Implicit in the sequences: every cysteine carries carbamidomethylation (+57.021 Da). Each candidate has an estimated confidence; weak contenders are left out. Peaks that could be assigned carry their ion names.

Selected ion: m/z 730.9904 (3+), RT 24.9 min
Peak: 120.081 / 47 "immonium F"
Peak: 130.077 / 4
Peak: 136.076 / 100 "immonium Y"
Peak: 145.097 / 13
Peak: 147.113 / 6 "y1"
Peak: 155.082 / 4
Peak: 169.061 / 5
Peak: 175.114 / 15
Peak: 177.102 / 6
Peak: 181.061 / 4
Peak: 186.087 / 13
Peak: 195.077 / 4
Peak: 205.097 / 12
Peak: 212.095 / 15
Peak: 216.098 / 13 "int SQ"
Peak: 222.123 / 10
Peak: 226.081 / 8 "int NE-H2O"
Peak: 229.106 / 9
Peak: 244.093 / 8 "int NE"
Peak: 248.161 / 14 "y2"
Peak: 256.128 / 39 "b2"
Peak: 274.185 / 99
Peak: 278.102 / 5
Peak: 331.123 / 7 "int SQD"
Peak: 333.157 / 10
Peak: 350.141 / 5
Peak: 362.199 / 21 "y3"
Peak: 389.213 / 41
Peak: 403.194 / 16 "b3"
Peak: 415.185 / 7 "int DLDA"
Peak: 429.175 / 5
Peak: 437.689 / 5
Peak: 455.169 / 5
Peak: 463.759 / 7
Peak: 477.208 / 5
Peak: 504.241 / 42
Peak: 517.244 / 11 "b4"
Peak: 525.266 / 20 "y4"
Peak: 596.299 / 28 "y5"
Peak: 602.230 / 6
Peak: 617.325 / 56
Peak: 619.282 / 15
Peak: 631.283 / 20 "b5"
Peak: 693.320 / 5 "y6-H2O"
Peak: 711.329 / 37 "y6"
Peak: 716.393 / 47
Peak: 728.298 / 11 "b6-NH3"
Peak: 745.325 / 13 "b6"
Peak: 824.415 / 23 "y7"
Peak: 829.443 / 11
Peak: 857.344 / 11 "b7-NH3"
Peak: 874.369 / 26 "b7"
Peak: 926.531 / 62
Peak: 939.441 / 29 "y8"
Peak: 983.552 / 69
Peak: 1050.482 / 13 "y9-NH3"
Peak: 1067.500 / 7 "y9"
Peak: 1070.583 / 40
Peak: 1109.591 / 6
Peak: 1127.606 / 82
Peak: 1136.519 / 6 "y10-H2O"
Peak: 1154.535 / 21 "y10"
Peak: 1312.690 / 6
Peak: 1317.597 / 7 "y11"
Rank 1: (+26.02)-TQFNNNEYSQDLDAYNTK
ID confidence: leaning
Precursor neutral mass: 2189.949 Da

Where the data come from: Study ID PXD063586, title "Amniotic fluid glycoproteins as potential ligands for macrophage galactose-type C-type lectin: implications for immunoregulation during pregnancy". The sample was taken from Homo sapiens. Sample details: material: amniotic fluid. The sample was digested using trypsin. MS used: Orbitrap Exploris 480.